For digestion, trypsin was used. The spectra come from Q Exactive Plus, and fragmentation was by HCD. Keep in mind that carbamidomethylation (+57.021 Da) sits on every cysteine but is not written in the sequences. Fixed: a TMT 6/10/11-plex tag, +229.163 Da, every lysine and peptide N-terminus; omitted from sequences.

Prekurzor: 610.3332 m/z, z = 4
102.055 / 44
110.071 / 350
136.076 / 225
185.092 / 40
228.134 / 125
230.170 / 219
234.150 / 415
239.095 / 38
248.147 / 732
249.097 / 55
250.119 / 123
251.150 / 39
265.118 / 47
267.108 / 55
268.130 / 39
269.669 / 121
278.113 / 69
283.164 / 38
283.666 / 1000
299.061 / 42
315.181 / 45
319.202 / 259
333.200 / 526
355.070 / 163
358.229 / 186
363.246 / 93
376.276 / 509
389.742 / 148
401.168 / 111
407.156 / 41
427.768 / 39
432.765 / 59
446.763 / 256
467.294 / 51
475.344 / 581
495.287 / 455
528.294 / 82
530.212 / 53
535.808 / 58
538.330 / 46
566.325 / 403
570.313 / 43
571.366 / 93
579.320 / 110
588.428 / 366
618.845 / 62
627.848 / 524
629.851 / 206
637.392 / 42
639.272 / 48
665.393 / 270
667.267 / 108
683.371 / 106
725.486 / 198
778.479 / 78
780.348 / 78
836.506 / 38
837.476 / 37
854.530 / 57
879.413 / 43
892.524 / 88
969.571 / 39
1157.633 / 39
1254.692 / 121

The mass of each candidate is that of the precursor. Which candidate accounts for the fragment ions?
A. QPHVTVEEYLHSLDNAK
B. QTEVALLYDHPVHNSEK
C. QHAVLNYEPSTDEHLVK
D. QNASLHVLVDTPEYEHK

Option C.

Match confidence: secure, 99%
Explained peaks:
376.28	y1
475.34	y2
588.43	y3
725.49	y4
363.25	y4 2+
854.53	y5
427.77	y5 2+
535.81	y7 2+
1157.63	y8
579.32	y8 2+
1254.69	y9
627.85	y9 2+
358.23	b1
495.29	b2
248.15	b2 2+
566.33	b3
283.67	b3 2+
665.39	b4
333.20	b4 2+
778.48	b5
389.74	b5 2+
892.52	b6
446.76	b6 2+
528.29	b7 2+
570.31	y8-H2O 2+
618.85	y9-H2O 2+
467.29	a2
538.33	a3
185.09	int PS
228.13	int LN
249.10	int EH-H2O
250.12	int NY-CO
251.15	int HL
267.11	int EH
278.11	int NY
401.17	int PSTD
407.16	int NYE
530.21	int PSTDE
667.27	int PSTDEH
102.06	immonium E
110.07	immonium H
136.08	immonium Y
230.17	cleaved tag